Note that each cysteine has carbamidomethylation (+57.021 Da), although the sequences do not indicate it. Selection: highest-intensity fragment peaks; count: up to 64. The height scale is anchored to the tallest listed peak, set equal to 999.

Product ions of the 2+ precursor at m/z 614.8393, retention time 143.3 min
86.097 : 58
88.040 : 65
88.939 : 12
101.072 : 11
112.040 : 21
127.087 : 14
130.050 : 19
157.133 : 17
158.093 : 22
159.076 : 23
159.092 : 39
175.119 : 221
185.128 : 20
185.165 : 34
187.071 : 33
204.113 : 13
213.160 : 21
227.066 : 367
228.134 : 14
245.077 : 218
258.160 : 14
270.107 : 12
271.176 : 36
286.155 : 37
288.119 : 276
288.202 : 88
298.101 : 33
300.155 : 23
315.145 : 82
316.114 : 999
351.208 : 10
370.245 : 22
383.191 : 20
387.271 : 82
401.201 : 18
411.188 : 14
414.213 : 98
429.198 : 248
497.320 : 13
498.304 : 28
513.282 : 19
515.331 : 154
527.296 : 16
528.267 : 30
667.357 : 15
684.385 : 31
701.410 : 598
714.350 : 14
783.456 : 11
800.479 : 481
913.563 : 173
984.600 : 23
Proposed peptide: [Acetyl]-SDALVWQVIR (confidence 99%)
Modifications: acetylation on the N-terminus
Chemical formula: C56H89N15O16
Calculated monoisotopic mass: 1227.6612 Da
Precursor mass error: +2.3 ppm
Share of listed intensity explained: 98%
Organism: Caenorhabditis elegans
Precursor neutral mass: 1227.664 Da
Assignments: y1 175.119; y2 288.202; y3 387.271; y4 515.331; y5 701.410; y5^2 351.208; y6 800.479; y7 913.563; y8 984.600; b1 130.050; b2 245.077; b3 316.114; b4 429.198; b5 528.267; b6 714.350; y1-NH3 158.093; y2-NH3 271.176; y3-NH3 370.245; y4-H2O 497.320; y4-NH3 498.304; y5-NH3 684.385; y6-NH3 783.456; b2-H2O 227.066; b3-H2O 298.101; b4-H2O 411.188; a3 288.119; a4 401.201; int. AL-CO 157.133; int. DA-CO 159.076; int. AL 185.128; int. LV-CO 185.165; int. DA 187.071; int. LV 213.160; int. QV 228.134; int. VW-CO 258.160; int. VW 286.155; int. DAL 300.155; int. WQ 315.145; int. VWQ 414.213; int. VWQV 513.282; int. LVWQ 527.296; Imm-L/I 86.097; Imm-D 88.040; Imm-Q 101.072; Imm-W 159.092

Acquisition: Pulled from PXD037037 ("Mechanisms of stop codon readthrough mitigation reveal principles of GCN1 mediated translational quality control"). Species in the dataset: Caenorhabditis elegans and Homo sapiens. The proteins had been digested by trypsin. MS/MS on Q Exactive HF, fragmentation by HCD.